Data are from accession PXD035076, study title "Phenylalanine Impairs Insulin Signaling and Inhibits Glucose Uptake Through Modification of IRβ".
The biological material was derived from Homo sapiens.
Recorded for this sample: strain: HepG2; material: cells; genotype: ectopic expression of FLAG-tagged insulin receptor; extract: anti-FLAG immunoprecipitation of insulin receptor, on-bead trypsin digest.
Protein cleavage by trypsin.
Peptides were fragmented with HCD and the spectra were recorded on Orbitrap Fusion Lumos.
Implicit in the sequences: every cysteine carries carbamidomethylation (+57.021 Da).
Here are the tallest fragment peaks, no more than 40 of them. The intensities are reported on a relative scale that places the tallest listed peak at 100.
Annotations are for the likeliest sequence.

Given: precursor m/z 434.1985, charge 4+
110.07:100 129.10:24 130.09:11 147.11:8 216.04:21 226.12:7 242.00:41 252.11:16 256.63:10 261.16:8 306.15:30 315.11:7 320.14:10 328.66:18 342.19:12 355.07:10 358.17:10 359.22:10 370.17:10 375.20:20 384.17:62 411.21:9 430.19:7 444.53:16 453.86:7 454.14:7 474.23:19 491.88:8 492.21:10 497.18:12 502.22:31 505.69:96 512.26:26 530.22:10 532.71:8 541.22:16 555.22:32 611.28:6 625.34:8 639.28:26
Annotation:
147.11: y(1)
261.16: y(2)
375.20: y(3)
512.26: y(4)
256.63: y(4)^2
625.34: y(5)
342.19: b(3)
502.22: b(4)
639.28: b(5)
320.14: b(5)^2
384.17: b(6)^2
505.69: b(7)^2
555.22: b(8)^2
453.86: b(10)^3
491.88: b(11)^3
129.10: y(1)-H2O
130.09: y(1)-NH3
358.17: y(3)-NH3
497.18: b(7)-NH3^2
474.23: a(4)
611.28: a(5)
252.11: int HN
110.07: H immonium
216.04: Y(ph) immonium
492.21: b(11)^3 isotope
Match: RQGCHQY(+79.97)VIHNNK [0.99]
Molecular formula: C69H109N26O23PS
Theoretical neutral mass: 1732.7617 Da
Mass error: +1.8 ppm